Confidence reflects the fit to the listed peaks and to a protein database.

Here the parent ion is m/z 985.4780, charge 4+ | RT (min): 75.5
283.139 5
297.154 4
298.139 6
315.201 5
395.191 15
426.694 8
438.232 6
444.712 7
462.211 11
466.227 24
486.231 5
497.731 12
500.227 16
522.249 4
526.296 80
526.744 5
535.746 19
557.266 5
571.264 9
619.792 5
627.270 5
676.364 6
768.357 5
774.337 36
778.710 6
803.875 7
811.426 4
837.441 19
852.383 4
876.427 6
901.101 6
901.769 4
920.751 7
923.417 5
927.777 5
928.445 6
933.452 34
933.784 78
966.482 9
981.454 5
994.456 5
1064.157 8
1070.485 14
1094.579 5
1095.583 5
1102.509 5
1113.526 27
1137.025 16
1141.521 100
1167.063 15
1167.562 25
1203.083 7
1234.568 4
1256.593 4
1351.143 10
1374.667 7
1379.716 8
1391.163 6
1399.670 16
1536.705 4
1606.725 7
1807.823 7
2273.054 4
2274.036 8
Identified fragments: int PNA at 283.139 | int PQA at 297.154 | int PAE at 298.139 | y3+ at 315.201 | int PPAE at 395.191 | int PPAEA at 466.227 | b8++ at 500.227 | y5+ at 526.296 | b9-H2O++ at 526.744 | b9++ at 535.746 | b10++ at 571.264 | b11++ at 619.792 | int PERED at 627.270 | b14++ at 768.357 | b6+ at 774.337 | b15++ at 803.875 | y8+ at 837.441 | y17++ at 876.427 | y26+++ at 901.101 | y9+ at 966.482 | b9+ at 1070.485 | y10+ at 1094.579 | y10+ isotope at 1095.583 | a10+ at 1113.526 | b10+ at 1141.521 | y22++ at 1167.063 | y22++ isotope at 1167.562 | y26++ at 1351.143 | y13+ at 1379.716 | y27-NH3++ at 1391.163 | y27++ at 1399.670
Candidate sequences: {"FPEREDPQAAPPAEAPIQENGEAN[Deamidated]GEVKEPVDPNAPK": "70%", "FPEREDPQAAPPAEAPIQEN[Deamidated]GEANGEVKEPVDPNAPK": "15%"}
Positional isomers that this scan does not fully resolve.
From protein: Vigilin (HDLBP, A0A671VJ82)
Location: 913-949
Taxon: Sparus aurata
Measured neutral mass: 3937.883 Da

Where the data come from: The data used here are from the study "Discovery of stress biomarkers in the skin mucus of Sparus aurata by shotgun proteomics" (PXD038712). Sample source (organism): Sparus aurata. Recorded for this sample: material: skin mucus; treatment: hypoxia. Proteolytic enzyme: trypsin. MS/MS acquired on Q Exactive.